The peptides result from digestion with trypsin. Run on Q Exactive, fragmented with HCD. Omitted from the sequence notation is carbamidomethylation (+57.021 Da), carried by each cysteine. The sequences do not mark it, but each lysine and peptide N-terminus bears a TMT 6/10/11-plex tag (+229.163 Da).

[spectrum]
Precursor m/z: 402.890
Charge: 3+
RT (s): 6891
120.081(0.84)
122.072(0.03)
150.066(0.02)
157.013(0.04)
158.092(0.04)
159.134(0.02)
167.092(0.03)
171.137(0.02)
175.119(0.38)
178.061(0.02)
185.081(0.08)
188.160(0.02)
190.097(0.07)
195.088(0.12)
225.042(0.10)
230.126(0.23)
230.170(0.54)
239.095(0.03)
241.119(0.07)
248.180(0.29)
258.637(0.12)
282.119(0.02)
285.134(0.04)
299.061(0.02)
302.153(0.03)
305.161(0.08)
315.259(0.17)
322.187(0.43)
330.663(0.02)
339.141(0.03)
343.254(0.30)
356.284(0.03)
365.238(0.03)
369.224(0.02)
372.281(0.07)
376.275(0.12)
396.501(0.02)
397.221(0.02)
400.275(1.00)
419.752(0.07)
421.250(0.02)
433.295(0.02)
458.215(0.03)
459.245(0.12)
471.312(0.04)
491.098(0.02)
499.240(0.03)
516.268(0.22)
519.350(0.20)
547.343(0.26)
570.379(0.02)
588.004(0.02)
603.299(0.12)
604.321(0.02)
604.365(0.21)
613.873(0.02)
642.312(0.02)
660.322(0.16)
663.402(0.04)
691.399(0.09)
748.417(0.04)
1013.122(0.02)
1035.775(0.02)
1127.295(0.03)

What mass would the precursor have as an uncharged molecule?
Take the m/z, subtract 1.00728, multiply what remains by 3, and you get 1205.648 Da.

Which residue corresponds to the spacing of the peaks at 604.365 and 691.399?
A residue mass of 87.032, that of serine (S), matches the observed gap of 87.034.

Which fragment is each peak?
y1 +R (175.12) | y2 +F (322.19) | y3 +H (459.25) | y3(2+) (230.13) | y4 +G (516.27) | y4(2+) (258.64) | y5 +S (603.30) | y5(2+) (302.15) | y6 +G (660.32) | y6(2+) (330.66) | b1 +L (343.25) | b2 +G (400.28) | b3 +F (547.34) | b4 +G (604.37) | b5 +S (691.40) | b6 +G (748.42) | y1-NH3 (158.09) | y2-NH3 (305.16) | y4-NH3 (499.24) | y6-H2O (642.31) | a1 (315.26) | a2 (372.28) | a3 (519.35) | a5 (663.40) | internal GH-CO (167.09) | internal GH (195.09) | internal SGH (282.12) | internal HF (285.13) | internal GSGH (339.14) | F immonium (120.08) | tag ion (230.17)

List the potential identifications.
LGFGSGHFR
ID confidence: near certain

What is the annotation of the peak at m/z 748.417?
m/z 748.417 is labelled b6, which refers to the first 6 residues (LGFGSG), charge 1+.

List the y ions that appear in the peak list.
y1, y2, y3, y4, y5 and y6.

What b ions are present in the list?
b1, b2, b3, b4, b5 and b6.